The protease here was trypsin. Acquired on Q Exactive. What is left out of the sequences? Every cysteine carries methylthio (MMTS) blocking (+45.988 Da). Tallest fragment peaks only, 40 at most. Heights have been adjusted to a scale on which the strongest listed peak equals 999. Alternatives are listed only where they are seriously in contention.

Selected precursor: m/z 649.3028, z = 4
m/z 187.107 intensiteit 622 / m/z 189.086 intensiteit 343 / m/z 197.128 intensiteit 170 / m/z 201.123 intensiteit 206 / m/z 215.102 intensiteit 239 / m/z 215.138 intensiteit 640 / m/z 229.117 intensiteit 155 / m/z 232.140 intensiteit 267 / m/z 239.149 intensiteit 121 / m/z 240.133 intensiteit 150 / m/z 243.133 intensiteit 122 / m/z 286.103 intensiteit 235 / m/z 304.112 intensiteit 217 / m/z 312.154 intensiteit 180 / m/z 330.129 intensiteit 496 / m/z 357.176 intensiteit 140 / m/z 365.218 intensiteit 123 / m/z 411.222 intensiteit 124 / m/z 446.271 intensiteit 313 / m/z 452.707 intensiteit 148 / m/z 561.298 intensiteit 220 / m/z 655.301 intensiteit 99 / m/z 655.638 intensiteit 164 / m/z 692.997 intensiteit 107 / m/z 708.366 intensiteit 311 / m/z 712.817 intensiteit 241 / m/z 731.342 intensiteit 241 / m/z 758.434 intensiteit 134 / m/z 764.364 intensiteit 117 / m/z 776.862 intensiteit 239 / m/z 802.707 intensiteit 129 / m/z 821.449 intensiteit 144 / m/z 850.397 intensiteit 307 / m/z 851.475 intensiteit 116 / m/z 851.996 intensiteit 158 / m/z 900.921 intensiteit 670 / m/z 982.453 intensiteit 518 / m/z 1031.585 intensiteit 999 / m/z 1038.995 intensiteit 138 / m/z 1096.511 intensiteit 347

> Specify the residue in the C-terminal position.
Arginine [R].

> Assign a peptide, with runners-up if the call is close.
STDVDLYTFKEIYDREEEEGR
Confidence: 0.99

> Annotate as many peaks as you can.
187.11,internal-DV-CO
189.09,b(2)
201.12,internal-DL-CO
215.10,internal-DV
215.14,internal-EI-CO
229.12,internal-DL
232.14,y(2)
243.13,internal-EI
286.10,b(3)-H2O
304.11,b(3)
330.13,internal-DVD
452.71,y(7) 2+
655.30,y(15) 3+
655.64,y(15) 3+ isotope
693.00,y(16) 3+
712.82,y(11) 2+
731.34,y(17) 3+
764.36,y(18) 3+
776.86,y(12) 2+
802.71,y(19) 3+
850.40,y(13) 2+
900.92,y(14) 2+
982.45,y(15) 2+
1039.00,y(16) 2+
1096.51,y(17) 2+

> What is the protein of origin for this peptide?
Dicarboxylic amino acid permease (DIP5, P53388), residues 559 to 579.

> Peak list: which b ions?
b2 and b3.

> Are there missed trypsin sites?
The peptide has 2, after K10 and R15.